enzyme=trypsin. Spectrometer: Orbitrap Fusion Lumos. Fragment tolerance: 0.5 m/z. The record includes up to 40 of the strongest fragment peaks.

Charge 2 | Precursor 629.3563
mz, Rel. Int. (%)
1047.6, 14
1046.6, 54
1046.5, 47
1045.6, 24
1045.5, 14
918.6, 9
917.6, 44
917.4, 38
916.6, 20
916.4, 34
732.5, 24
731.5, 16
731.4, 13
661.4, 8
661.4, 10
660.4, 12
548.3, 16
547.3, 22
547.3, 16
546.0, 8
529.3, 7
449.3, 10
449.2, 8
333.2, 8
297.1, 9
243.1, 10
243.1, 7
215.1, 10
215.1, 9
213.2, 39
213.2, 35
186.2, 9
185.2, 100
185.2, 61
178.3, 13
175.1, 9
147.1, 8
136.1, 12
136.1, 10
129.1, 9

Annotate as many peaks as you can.
147.1 = y1 +K, 333.2 = y3 +SV, 547.3 = y5 +VD, 660.4 = y6 +I, 731.5 = y7 +A, 916.4 = y9 +GQ, 1045.6 = y10 +E, 213.2 = b2 +VL, 129.1 = y1-H2O, 529.3 = y5-H2O, 185.2 = a2

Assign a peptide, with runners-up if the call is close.
1) VLEGQAIVDSVK	confident, 99%

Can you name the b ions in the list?
b2.

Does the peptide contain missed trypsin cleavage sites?
Zero.

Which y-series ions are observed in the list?
y1, y3, y5, y6, y7, y9 and y10.